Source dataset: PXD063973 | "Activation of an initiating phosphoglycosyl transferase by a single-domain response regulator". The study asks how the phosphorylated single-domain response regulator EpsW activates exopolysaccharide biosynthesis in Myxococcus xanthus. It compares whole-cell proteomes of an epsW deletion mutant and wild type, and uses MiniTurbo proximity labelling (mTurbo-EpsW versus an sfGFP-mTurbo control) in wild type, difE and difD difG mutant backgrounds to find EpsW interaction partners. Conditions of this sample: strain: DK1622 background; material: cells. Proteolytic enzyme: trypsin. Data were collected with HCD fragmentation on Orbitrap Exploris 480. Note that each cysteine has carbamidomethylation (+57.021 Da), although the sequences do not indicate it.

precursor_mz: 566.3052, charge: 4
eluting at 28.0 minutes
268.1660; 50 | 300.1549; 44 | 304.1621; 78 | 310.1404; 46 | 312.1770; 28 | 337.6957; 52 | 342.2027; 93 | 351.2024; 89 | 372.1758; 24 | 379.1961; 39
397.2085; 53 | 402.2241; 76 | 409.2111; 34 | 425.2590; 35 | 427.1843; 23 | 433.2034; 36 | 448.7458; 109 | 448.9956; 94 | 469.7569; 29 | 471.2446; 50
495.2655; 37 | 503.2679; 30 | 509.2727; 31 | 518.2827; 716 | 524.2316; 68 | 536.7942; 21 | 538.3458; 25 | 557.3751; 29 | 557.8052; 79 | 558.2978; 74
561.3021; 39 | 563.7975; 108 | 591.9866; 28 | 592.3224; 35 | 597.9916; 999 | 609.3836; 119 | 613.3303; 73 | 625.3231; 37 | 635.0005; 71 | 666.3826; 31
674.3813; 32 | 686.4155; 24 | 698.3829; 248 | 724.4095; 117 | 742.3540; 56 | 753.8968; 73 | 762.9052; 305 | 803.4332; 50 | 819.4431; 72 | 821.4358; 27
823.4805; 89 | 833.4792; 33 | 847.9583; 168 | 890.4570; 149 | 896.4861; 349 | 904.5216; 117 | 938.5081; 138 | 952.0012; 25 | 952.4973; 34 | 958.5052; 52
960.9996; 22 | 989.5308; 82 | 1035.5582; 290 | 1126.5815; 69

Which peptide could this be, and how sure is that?
VEIEPGIEGLVHVSELKEER
Confidence: 99%

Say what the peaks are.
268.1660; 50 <internal PGI> | 300.1549; 44 <internal GIE> | 304.1621; 78 <y2> | 310.1404; 46 <?> | 312.1770; 28 <?> | 337.6957; 52 <y5²⁺> | 342.2027; 93 <b3> | 351.2024; 89 <?> | 372.1758; 24 <internal EIE> | 379.1961; 39 <?>
397.2085; 53 <internal IEPG> | 402.2241; 76 <?> | 409.2111; 34 <?> | 425.2590; 35 <?> | 427.1843; 23 <?> | 433.2034; 36 <y3> | 448.7458; 109 <?> | 448.9956; 94 <?> | 469.7569; 29 <?> | 471.2446; 50 <b4>
495.2655; 37 <y8²⁺> | 503.2679; 30 <?> | 509.2727; 31 <?> | 518.2827; 716 <?> | 524.2316; 68 <?> | 536.7942; 21 <?> | 538.3458; 25 <?> | 557.3751; 29 <?> | 557.8052; 79 <?> | 558.2978; 74 <?>
561.3021; 39 <y4> | 563.7975; 108 <y9²⁺> | 591.9866; 28 <?> | 592.3224; 35 <?> | 597.9916; 999 <y16³⁺> | 609.3836; 119 <?> | 613.3303; 73 <y10²⁺> | 625.3231; 37 <b6> | 635.0005; 71 <?> | 666.3826; 31 <?>
674.3813; 32 <y5> | 686.4155; 24 <?> | 698.3829; 248 <y12²⁺> | 724.4095; 117 <?> | 742.3540; 56 <?> | 753.8968; 73 <y13-H2O²⁺> | 762.9052; 305 <y13²⁺> | 803.4332; 50 <y6> | 819.4431; 72 <y14²⁺> | 821.4358; 27 <?>
823.4805; 89 <?> | 833.4792; 33 <?> | 847.9583; 168 <y15²⁺> | 890.4570; 149 <y7> | 896.4861; 349 <y16²⁺> | 904.5216; 117 <?> | 938.5081; 138 <?> | 952.0012; 25 <y17-H2O²⁺> | 952.4973; 34 <y17-NH3²⁺> | 958.5052; 52 <?>
960.9996; 22 <y17²⁺> | 989.5308; 82 <y8> | 1035.5582; 290 <?> | 1126.5815; 69 <y9>